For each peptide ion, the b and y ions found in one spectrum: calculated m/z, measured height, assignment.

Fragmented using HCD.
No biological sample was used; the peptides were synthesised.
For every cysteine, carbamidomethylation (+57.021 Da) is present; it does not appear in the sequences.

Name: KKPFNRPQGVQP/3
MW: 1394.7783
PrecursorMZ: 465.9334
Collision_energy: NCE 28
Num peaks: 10
116.071 95 y1
129.102 29 b2++
244.129 1 y2
257.197 20 b2
386.235 1 b6++
498.791 4 b8++
527.301 20 b9++
576.835 100 b10++
640.865 82 b11++
1152.664 2 b10

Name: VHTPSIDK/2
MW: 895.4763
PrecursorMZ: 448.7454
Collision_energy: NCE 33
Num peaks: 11
147.113 72 y1
237.135 100 b2
262.140 33 y2
338.182 52 b3
375.224 16 y3
399.211 34 y7++
462.256 13 y4
522.267 3 b5
559.309 60 y5
660.356 57 y6
797.415 3 y7

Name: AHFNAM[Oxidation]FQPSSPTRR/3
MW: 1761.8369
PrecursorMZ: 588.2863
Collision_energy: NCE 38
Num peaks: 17
175.119 33 y1
209.103 100 b2
265.164 1 y4++
308.680 1 y5++
356.172 19 b3
400.722 17 y7++
464.752 3 y8++
470.215 6 b4
529.320 4 y4
538.286 7 y9++
541.252 9 b5
647.322 3 y11++
688.287 4 b6
704.344 5 y12++
777.878 8 y13++
800.437 19 y7
928.496 1 y8

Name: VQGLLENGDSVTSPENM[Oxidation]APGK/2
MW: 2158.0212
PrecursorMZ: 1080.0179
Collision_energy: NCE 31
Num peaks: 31
147.113 8 y1
204.134 12 y2
228.134 38 b2
285.156 76 b3
301.187 100 y3
372.224 26 y4
398.240 29 b4
511.324 8 b5
519.260 10 y5
633.302 16 y6
640.366 6 b6
754.409 2 b7
762.345 4 y7
811.431 3 b8
859.398 71 y8
926.458 4 b9
946.430 35 y9
966.454 2 y19++
1013.490 4 b10
1030.484 5 y20++
1047.478 43 y10
1112.558 2 b11
1146.546 12 y11
1233.578 14 y12
1300.638 2 b13
1348.605 6 y13
1405.626 15 y14
1519.669 14 y15
1648.712 9 y16
1761.796 5 y17
1931.901 2 y19

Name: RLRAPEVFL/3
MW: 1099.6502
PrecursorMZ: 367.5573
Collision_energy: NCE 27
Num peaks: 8
132.102 23 y1
249.169 1 b4++
279.170 5 y2
362.217 100 b6++
411.751 71 b7++
485.285 64 b8++
723.426 2 b6
822.494 4 b7

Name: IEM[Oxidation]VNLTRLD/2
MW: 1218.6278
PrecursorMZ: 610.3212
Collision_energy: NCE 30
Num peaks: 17
134.045 4 y1
243.134 49 b2
247.129 6 y2
390.169 48 b3
403.230 20 y3
487.260 15 b8++
489.258 19 y8++
504.278 49 y4
553.779 7 y9++
603.281 4 b5
617.362 34 y5
716.365 3 b6
731.405 100 y6
830.473 67 y7
973.514 5 b8
977.508 50 y8
1106.551 15 y9